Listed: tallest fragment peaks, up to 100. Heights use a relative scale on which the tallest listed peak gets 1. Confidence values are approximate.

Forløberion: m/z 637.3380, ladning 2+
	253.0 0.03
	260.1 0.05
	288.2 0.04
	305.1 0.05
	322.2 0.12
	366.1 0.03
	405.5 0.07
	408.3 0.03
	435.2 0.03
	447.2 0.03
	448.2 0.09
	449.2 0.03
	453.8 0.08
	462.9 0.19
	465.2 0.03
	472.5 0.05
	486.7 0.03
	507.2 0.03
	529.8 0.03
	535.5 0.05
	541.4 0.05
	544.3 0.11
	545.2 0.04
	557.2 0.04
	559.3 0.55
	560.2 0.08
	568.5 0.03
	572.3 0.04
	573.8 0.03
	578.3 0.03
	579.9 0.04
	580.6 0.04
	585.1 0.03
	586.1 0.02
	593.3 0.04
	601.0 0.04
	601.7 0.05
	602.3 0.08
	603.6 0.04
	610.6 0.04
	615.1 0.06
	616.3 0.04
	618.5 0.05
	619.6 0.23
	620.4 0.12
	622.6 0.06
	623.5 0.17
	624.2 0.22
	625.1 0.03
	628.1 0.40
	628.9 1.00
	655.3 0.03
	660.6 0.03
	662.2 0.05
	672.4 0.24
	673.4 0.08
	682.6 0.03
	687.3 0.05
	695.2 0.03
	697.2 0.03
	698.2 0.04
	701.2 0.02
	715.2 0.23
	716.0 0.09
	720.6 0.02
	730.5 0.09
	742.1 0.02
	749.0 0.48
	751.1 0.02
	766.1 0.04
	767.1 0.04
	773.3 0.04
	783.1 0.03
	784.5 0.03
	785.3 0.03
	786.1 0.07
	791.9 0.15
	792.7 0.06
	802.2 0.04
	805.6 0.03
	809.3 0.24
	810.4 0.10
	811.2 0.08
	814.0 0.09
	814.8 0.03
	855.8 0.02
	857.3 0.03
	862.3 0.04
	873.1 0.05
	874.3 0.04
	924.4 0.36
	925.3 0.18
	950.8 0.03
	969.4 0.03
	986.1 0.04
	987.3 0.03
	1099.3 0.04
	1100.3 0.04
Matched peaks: y2 288.2; y5 559.3; y6 672.4; y7 809.3; y8 924.4; y8^2 462.9; y9^2 544.3; b3 465.2; b4 602.3; b5 715.2; b6 802.2; b5-18 697.2; a2 322.2; prec-18^2 628.1; y5 M+1 560.2; y6 M+1 673.4; b5 M+1 716.0; y7 M+1 810.4; y8 M+1 925.3
Leading candidate: WYDHISALLR (prob. 99%)
Modified residues: none; Calculated monoisotopic mass: 1272.6615 Da; Precursor mass error: -0.0 ppm; Matched intensity: 38%; Residues the ladder does not order: A7-L8, L9-R10

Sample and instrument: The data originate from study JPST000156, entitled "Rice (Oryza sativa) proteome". In terms of species, the sample is from Oryza sativa. Sample conditions: material: undifferentiated cultured cells; extract: tryptic digest. Protease: trypsin. Acquired on LTQ Orbitrap. Fragment masses are of low resolution, good to about 0.5 m/z.